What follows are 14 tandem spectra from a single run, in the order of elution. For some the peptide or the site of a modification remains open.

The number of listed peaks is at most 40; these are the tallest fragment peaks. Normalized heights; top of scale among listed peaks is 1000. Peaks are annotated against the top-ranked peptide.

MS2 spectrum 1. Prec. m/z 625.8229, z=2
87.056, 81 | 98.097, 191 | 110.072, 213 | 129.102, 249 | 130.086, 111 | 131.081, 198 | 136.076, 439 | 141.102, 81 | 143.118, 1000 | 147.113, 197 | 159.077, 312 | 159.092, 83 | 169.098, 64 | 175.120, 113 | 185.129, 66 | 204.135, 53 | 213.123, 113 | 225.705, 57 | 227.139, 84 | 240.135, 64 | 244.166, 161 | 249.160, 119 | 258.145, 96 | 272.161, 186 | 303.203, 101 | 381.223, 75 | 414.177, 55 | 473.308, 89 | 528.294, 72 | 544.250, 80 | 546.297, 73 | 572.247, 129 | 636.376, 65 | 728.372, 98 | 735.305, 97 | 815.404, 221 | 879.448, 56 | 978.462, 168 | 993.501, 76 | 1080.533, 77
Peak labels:
147.113 → y1
244.166 → y2
381.223 → y3
528.294 → y4
728.372 → y6
815.404 → y7
978.462 → y8
159.077 → b2
272.161 → b3
129.102 → y1-H2O
130.086 → y1-NH3
227.139 → y2-NH3
131.081 → a2
185.129 → int AL
414.177 → int EFH
110.072 → H immonium
136.076 → Y immonium
Best candidate: SALYSAEFHPK with an M+1 precursor
Chance of being right: 0.90
Not ruled out: none
Chemical formula: C58H84N14O17 | Bonds covered: 8 of 10

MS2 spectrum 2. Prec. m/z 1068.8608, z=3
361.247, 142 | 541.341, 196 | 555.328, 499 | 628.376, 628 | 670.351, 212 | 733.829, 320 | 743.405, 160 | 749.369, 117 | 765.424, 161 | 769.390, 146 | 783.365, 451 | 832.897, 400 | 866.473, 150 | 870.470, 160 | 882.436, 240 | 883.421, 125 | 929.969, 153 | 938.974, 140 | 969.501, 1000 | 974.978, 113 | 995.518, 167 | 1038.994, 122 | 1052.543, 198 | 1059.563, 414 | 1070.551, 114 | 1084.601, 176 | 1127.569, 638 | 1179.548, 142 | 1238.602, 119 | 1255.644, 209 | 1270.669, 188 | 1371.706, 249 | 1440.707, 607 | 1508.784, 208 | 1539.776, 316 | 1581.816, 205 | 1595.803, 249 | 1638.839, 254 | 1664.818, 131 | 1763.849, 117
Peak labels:
541.341 → y5
628.376 → y6
743.405 → y7
969.501 → y9
1070.551 → y10
1127.569 → y11
1255.644 → y12
1440.707 → y14
1539.776 → y15
1638.839 → y16
1179.548 → b10
733.829 → b13^2
783.365 → b14^2
1664.818 → b15
832.897 → b15^2
1763.849 → b16
882.436 → b16^2
974.978 → b18^2
1038.994 → b19^2
1052.543 → y10-H2O
1238.602 → y12-NH3
749.369 → b6-H2O
Best candidate: HRDKETPEADTGEVVVGQQGTPEDSGPVLR with an M+1 precursor
Chance of being right: 0.90
Not ruled out: none
Chemical formula: C133H215N41O51 | Bonds covered: 12 of 29

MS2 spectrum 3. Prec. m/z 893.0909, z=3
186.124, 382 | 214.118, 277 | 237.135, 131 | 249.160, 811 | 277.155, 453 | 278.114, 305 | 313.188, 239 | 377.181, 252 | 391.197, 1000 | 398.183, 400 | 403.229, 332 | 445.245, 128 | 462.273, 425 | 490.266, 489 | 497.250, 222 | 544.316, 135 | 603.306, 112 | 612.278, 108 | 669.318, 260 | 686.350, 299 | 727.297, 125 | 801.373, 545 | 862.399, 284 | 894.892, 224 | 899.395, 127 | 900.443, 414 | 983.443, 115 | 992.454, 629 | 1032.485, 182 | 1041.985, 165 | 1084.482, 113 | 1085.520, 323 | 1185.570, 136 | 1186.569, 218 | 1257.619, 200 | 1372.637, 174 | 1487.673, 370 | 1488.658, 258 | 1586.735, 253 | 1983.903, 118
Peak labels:
403.229 → y3
603.306 → y5
277.155 → b2
391.197 → b3
490.266 → b4
1257.619 → b10
1372.637 → b11
801.373 → b14^2
249.160 → a2
462.273 → a4
313.188 → int NVV
377.181 → int YNV
Best candidate: LYNVVPYH[+57.0215]VDDATGQVDMAEVER
Chance of being right: 0.30
Not ruled out: LYNVVPYHVD[+57.0215]DATGQVDMAEVER 0.05; something else 0.65

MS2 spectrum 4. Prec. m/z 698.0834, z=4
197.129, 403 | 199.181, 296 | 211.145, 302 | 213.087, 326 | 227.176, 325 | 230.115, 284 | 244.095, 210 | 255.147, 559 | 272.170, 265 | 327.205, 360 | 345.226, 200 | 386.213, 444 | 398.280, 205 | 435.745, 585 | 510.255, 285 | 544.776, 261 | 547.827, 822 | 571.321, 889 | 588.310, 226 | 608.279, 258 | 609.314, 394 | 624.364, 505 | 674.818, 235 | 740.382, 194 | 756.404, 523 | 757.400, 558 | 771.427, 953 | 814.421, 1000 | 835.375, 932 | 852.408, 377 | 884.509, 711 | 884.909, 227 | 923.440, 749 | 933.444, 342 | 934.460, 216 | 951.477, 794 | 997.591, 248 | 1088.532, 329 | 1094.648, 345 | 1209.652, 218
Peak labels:
345.226 → y3
571.321 → y5
757.400 → y6
814.421 → y7
951.477 → y8
1088.532 → y9
544.776 → y9^2
674.818 → y11^2
835.375 → y14^2
884.909 → y15^2
933.444 → y16^2
510.255 → b4
609.314 → b5
852.408 → b8
923.440 → b9
740.382 → y6-NH3
934.460 → y8-NH3
197.129 → int PV
244.095 → int GAD
Best candidate: IMHQVGADAPVSAYMEHHGWPEAVR with an M+1 precursor
Chance of being right: 0.99
Not ruled out: none
Chemical formula: C123H182N36O35S2 | Bonds covered: 13 of 24

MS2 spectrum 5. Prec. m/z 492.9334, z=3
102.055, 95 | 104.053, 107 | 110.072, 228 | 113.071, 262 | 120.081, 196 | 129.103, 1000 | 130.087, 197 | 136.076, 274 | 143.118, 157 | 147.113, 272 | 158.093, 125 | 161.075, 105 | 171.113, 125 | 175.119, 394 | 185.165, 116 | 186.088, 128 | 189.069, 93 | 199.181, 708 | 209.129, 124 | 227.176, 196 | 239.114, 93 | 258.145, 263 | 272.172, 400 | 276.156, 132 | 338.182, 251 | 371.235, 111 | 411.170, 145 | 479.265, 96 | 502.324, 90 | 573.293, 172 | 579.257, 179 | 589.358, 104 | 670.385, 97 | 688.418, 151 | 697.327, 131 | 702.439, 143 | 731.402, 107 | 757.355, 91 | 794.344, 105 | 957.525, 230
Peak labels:
175.119 → y1
579.257 → y5
794.344 → y7
158.093 → y1-NH3
102.055 → E immonium
104.053 → M immonium
Best candidate: VSGLILVSQGMSER with an M+1 precursor
Chance of being right: 0.50
Not ruled out: QNRFGQPKQAFR 0.05; something else 0.45

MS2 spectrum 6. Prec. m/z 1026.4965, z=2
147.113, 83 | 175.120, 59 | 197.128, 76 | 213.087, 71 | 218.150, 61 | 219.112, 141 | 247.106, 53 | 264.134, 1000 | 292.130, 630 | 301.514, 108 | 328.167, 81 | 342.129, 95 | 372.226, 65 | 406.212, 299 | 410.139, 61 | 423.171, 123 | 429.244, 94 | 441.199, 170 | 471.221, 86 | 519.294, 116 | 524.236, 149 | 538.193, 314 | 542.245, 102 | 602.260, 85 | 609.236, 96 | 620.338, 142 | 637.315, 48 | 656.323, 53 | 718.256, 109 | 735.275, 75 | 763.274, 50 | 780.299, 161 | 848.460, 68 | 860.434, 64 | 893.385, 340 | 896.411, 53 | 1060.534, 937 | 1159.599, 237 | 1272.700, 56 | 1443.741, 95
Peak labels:
147.113 → y1
218.150 → y2
406.212 → y4
519.294 → y5
620.338 → y6
848.460 → y8
1060.534 → y10
1159.599 → y11
1272.700 → y12
1443.741 → y14
292.130 → b2
423.171 → b3
538.193 → b4
609.236 → b5
780.299 → b7
893.385 → b8
763.274 → b7-NH3
264.134 → a2
197.128 → int VP
213.087 → int PD
342.129 → int PDE
410.139 → int YMD
441.199 → int VPDE
542.245 → int PDEVT
Best candidate: [+57.0215]-AYMDAGNLVPDEVTIGMAK
Chance of being right: 0.75
Not ruled out: something else 0.25

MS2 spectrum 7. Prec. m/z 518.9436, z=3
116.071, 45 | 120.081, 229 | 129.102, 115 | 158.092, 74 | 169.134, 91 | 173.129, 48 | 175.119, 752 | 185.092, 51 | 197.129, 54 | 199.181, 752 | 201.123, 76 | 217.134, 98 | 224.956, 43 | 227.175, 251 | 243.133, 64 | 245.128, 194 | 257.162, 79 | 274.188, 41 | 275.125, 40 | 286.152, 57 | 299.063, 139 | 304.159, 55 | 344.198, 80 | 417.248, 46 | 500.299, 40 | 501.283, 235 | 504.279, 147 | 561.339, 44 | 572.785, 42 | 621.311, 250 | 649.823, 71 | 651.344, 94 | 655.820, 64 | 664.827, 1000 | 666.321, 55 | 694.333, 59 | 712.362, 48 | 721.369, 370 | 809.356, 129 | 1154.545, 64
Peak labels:
175.119 → y1
304.159 → y2
417.248 → y3
504.279 → y4
651.344 → y5
572.785 → y10^2
621.311 → y11^2
664.827 → y12^2
721.369 → y13^2
227.175 → b2
158.092 → y1-NH3
286.152 → y2-H2O
655.820 → y12-H2O^2
712.362 → y13-H2O^2
199.181 → a2
169.134 → int PV-CO
173.129 → int LS-CO
185.092 → int SP
197.129 → int PV
201.123 → int LS
243.133 → int LE
120.081 → F immonium
Best candidate: ILSPVEATAFSLER + a sodium ion in place of a proton (+21.982 Da) (site open)
Chance of being right: 0.90
Not ruled out: none

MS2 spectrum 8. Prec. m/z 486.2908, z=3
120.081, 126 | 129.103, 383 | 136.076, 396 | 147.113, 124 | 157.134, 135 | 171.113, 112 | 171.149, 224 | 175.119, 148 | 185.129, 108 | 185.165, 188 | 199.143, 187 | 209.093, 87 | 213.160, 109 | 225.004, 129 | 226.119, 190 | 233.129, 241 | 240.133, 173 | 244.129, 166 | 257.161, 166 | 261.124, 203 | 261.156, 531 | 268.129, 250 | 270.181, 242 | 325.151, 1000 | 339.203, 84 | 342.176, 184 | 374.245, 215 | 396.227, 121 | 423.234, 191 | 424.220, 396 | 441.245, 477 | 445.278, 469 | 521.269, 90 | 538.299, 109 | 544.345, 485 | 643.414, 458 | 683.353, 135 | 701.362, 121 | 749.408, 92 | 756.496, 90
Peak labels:
147.113 → y1
261.156 → y2
445.278 → y4
544.345 → y5
643.414 → y6
756.496 → y7
342.176 → b3
441.245 → b4
538.299 → b5
701.362 → b6
129.103 → y1-H2O
244.129 → y2-NH3
268.129 → b2-NH3
325.151 → b3-NH3
423.234 → b4-H2O
424.220 → b4-NH3
521.269 → b5-NH3
683.353 → b6-H2O
257.161 → a2
157.134 → int AL-CO
171.113 → int VA
171.149 → int VV-CO
185.129 → int AL
185.165 → int IV-CO
199.143 → int VV
213.160 → int IV
233.129 → int PY-CO
261.124 → int PY
270.181 → int VVA
136.076 → Y immonium
Best candidate: [+57.0215]-QVGVPYIVVALNK
Chance of being right: 0.55
Not ruled out: something else 0.45

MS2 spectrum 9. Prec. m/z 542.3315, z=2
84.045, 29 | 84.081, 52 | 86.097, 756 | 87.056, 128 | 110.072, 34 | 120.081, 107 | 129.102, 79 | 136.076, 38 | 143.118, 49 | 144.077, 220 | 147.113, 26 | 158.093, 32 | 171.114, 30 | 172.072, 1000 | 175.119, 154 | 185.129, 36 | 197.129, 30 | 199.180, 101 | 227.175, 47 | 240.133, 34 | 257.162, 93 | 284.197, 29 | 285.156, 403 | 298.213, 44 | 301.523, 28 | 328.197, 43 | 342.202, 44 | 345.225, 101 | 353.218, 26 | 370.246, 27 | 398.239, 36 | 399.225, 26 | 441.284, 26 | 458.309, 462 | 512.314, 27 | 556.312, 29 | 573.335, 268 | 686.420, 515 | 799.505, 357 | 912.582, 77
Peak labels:
175.119 → y1
345.225 → y3
458.309 → y4
573.335 → y5
686.420 → y6
799.505 → y7
912.582 → y8
172.072 → b2
285.156 → b3
398.239 → b4
158.093 → y1-NH3
328.197 → y3-NH3
441.284 → y4-NH3
556.312 → y5-NH3
87.056 → a1
144.077 → a2
257.162 → a3
370.246 → a4
143.118 → int GL-CO
171.114 → int GL
199.180 → int LI-CO
227.175 → int LI
284.197 → int GLI
342.202 → int ILD
399.225 → int LDIG
86.097 → L/I immonium
Best candidate: [+57.0215]-GGLILDIGLR
Chance of being right: 0.75
Not ruled out: something else 0.25

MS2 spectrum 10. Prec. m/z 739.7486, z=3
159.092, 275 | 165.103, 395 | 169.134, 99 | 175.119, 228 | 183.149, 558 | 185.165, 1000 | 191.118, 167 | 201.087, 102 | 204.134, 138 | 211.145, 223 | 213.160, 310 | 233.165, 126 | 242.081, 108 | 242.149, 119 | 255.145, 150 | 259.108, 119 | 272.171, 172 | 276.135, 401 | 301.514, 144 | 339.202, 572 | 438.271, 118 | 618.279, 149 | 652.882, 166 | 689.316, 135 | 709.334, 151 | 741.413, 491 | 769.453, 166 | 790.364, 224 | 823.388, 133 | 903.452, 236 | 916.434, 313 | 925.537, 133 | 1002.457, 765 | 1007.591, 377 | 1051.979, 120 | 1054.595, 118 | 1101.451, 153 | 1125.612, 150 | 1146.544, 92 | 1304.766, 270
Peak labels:
204.134 → y1
1007.591 → y8
1304.766 → y11
652.882 → y11^2
276.135 → b2
259.108 → b2-NH3
Best candidate: FQPIQVAEPSLPHTIEILK[+57.0215]
Chance of being right: 0.30
Not ruled out: FQPIQVAEPSLPH[+57.0215]TIEILK 0.05; something else 0.65

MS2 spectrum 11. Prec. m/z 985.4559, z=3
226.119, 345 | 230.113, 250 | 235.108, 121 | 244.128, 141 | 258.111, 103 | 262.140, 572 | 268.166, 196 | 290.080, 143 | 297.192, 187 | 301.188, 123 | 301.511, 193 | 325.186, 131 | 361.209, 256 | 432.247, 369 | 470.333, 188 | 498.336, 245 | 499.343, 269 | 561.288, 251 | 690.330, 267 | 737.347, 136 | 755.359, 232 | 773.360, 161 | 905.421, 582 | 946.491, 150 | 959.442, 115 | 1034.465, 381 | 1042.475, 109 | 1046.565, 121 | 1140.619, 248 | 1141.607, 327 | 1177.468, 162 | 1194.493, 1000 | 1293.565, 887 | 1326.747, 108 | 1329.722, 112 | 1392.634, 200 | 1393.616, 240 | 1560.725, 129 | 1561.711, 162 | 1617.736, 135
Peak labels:
262.140 → y2
361.209 → y3
432.247 → y4
561.288 → y5
690.330 → y6
905.421 → y8
1034.465 → y9
1194.493 → y10
1293.565 → y11
1392.634 → y12
1560.725 → y14
1617.736 → y15
230.113 → b3
773.360 → b8
959.442 → b9
1393.616 → b13
1561.711 → b15
244.128 → y2-H2O
1177.468 → y10-NH3
755.359 → b8-H2O
1042.475 → b10-H2O
226.119 → int GPA
258.111 → int QE
268.166 → int PAV
290.080 → int C[+57.0215]E
325.186 → int GPAV
Best candidate: TAGVDESIWTFEGPAVVC[+57.0215]ESQEEAVDK with an M+1 precursor
Chance of being right: 0.99
Not ruled out: none
Chemical formula: C127H193N31O48S | Bonds covered: 15 of 26 | Organism: Streptomyces peucetius

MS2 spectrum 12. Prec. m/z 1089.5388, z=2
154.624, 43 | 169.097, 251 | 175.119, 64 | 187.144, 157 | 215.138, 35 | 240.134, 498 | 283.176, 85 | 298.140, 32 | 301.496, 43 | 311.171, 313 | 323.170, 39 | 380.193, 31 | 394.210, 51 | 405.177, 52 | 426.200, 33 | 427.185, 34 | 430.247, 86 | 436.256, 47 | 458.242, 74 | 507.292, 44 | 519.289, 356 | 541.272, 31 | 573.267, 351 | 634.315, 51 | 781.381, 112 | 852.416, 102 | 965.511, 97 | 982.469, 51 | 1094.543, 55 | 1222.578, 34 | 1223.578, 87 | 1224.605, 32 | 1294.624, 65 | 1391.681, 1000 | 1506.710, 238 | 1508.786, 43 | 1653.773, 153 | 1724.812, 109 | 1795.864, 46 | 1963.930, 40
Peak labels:
175.119 → y1
519.289 → y5
634.315 → y6
781.381 → y7
852.416 → y8
965.511 → y9
1094.543 → y10
1223.578 → y11
1294.624 → y12
1391.681 → y13
1506.710 → y14
1653.773 → y15
1724.812 → y16
1795.864 → y17
1963.930 → y19
982.469 → y19^2
215.138 → b2
436.256 → b5-H2O
507.292 → b6-H2O
187.144 → a2
169.097 → int PA
240.134 → int PAA
298.140 → int PAE
311.171 → int PAAA
405.177 → int AAFD
427.185 → int PAEE
458.242 → int PAAAF
573.267 → int PAAAFD
Best candidate: TIPAAAFDPAEELAFDGSSIR
Chance of being right: 0.99
Not ruled out: none
Chemical formula: C97H148N24O33 | Mass error: -0.5 ppm | Bonds covered: 15 of 20

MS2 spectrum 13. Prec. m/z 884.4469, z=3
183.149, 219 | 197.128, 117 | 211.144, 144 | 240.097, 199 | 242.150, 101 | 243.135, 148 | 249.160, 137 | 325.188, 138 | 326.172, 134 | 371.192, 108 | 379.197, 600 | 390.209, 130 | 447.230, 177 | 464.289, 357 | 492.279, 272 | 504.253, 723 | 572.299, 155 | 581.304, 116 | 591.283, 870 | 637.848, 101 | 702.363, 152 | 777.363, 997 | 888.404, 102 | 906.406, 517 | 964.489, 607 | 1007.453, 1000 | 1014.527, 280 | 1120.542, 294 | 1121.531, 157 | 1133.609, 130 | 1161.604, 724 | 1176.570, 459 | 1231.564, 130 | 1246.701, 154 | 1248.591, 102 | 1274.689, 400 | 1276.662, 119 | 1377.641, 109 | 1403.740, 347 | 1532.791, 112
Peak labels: no assignments
Best candidate: unidentified

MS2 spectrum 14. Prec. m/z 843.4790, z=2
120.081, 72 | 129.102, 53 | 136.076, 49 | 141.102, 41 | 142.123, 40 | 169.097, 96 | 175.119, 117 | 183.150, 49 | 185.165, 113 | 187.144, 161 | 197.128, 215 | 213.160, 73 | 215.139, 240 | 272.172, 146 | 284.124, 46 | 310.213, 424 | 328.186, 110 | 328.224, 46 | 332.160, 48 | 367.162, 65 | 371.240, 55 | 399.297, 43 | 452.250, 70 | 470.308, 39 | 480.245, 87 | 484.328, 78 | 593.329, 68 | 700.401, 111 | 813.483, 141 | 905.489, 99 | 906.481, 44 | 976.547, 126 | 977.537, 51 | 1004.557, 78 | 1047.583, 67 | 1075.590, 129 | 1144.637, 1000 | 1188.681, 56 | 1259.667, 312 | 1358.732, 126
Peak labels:
175.119 → y1
470.308 → y4
905.489 → y8
1004.557 → y9
1075.590 → y10
1188.681 → y11
367.162 → b4-NH3
480.245 → b5-NH3
593.329 → b6-NH3
120.081 → F immonium
Best candidate: QGTPLLAVSNFSPVVR with an M+1 precursor
Chance of being right: 0.90
Not ruled out: none
Chemical formula: C76H125N21O22 | Bonds covered: 6 of 15

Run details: The biological source of the sample is Streptomyces peucetius subsp. caesius. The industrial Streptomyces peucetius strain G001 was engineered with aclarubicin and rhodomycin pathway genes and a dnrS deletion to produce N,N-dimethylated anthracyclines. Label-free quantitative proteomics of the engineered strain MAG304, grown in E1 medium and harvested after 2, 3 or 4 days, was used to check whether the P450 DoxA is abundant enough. Proteins were digested with trypsin. Data were collected with HCD fragmentation on Q Exactive HF.